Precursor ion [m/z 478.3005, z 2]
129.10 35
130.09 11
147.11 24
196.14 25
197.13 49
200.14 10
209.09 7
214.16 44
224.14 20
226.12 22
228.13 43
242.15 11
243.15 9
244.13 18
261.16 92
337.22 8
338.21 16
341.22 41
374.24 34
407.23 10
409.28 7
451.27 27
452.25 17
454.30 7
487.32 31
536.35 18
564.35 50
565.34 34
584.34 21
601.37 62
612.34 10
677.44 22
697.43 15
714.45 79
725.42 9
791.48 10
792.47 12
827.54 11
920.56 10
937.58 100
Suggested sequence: QLLNLINK
Estimated confidence: 99%
PTMs: none
Calculated mass: 954.5862 Da
Mass error: +0.2 ppm
Bond coverage: 7 of 7
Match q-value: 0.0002
Precursor neutral mass: 954.586 Da
Residues whose order the peaks leave open: none
Explained peaks: 129.10 [y1-H2O]; 130.09 [y1-NH3]; 147.11 [y1]; 200.14 [int LN-CO]; 214.16 [a2]; 224.14 [b2-H2O]; 228.13 [int LN]; 242.15 [b2]; 243.15 [y2-H2O]; 244.13 [y2-NH3]; 261.16 [y2]; 337.22 [b3-H2O]; 338.21 [b3-NH3]; 341.22 [int LLN]; 374.24 [y3]; 451.27 [b4-H2O]; 452.25 [b4-NH3]; 454.30 [int LLNL]; 487.32 [y4]; 564.35 [b5-H2O]; 565.34 [b5-NH3]; 584.34 [y5-NH3]; 601.37 [y5]; 677.44 [b6-H2O]; 697.43 [y6-NH3]; 714.45 [y6]; 791.48 [b7-H2O]; 792.47 [b7-NH3]; 827.54 [y7]

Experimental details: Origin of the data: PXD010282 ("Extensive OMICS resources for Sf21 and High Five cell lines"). The study covers Spodoptera frugiperda and Trichoplusia ni. Conditions of this sample: strain: High Five; material: cells; extract: tryptic peptides, high pH reversed-phase prefractionated; method: MaxQuant Andromeda peak list, HCD FTMS. The protease here was trypsin. Fragments with a clear isotope pattern were recalculated as singly charged ions.